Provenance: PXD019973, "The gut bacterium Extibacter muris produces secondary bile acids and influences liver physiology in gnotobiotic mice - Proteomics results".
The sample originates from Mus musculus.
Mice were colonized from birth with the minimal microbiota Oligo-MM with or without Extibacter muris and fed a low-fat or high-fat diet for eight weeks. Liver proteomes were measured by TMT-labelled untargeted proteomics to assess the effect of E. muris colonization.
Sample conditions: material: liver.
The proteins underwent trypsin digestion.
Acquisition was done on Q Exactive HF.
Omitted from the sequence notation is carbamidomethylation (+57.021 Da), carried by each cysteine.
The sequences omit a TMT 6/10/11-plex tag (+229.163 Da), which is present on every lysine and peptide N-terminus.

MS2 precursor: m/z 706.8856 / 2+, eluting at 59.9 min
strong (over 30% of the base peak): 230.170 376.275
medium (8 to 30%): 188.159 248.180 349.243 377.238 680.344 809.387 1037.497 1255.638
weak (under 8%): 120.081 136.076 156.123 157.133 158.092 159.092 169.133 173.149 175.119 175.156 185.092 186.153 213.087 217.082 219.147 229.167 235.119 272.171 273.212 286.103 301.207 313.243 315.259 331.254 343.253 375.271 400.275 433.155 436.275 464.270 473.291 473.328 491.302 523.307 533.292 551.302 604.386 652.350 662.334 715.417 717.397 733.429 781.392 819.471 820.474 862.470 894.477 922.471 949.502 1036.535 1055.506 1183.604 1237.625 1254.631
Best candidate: FSSEELDK
Certainty: 99%
Other possibilities: none found
PTMs: only the fixed ones
Molecular formula: C57[13C]8H103N11[15N]2O21
Theoretical neutral mass: 1411.7601 Da
Matched intensity: 72%
Bonds covered: 7 of 7
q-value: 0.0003
From protein: Alpha-2-macroglobulin receptor-associated protein (Lrpap1, P55302)
Taxon: Mus musculus
Order not fixed by the main ion series: none
Peaks accounted for:
230.170	tag ion
376.275	y1
809.387	b5
377.238	b1
1037.497	b7
349.243	a1
680.344	b4
491.302	y2
464.270	b2
781.392	a5
652.350	a4
1036.535	y7
551.302	b3
604.386	y3
120.081	Imm-F
922.471	b6
733.429	y4
436.275	a2
949.502	y6
523.307	a3
862.470	y5
894.477	a6
715.417	y4-H2O
217.082	SE internal
662.334	b4-H2O
433.155	SSEE internal
473.291	y2-H2O
533.292	b3-H2O